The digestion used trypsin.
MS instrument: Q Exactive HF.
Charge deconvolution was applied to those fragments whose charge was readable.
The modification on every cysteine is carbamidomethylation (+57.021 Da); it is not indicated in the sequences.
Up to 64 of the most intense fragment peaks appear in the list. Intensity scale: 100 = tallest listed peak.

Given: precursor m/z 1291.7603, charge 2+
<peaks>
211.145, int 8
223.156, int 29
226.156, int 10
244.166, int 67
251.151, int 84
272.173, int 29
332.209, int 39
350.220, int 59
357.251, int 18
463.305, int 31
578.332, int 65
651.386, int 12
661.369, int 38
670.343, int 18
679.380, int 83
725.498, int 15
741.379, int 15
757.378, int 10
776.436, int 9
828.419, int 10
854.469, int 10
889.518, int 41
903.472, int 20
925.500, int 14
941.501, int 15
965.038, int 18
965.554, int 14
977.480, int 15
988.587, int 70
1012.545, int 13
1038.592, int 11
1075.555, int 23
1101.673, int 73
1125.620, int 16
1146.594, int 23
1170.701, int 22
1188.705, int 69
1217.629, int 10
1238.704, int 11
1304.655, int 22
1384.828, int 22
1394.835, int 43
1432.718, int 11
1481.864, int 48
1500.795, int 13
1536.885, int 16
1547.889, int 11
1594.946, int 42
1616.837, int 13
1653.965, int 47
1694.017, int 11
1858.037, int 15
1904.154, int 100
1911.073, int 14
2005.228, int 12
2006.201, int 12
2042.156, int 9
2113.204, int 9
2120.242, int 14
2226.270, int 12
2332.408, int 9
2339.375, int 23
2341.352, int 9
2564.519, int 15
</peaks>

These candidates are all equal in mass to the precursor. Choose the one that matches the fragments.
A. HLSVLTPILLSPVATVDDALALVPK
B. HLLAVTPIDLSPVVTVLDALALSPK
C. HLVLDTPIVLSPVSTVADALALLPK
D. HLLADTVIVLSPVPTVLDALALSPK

Option C. Matched b and y ions: 5 for A, 4 for B, 26 for C and 4 for D.

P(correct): 99%
Marked peaks:
- internal-PI, 211.145
- a2, 223.156
- y2-H2O, 226.156
- y2, 244.166
- b2, 251.151
- b3-H2O, 332.209
- b3, 350.220
- y3, 357.251
- b4, 463.305
- b5, 578.332
- a6, 651.386
- b6-H2O, 661.369
- b6, 679.380
- y7, 725.498
- b7, 776.436
- b8, 889.518
- b19++, 965.038
- b9, 988.587
- b10, 1101.673
- b11-H2O, 1170.701
- b11, 1188.705
- b13, 1384.828
- y14, 1394.835
- y15, 1481.864
- y16, 1594.946
- b16-H2O, 1653.965
- y17, 1694.017
- b18, 1858.037
- y19, 1904.154
- b19-H2O, 1911.073
- b20, 2042.156
- b21, 2113.204
- y21, 2120.242
- b22, 2226.270
- b23, 2339.375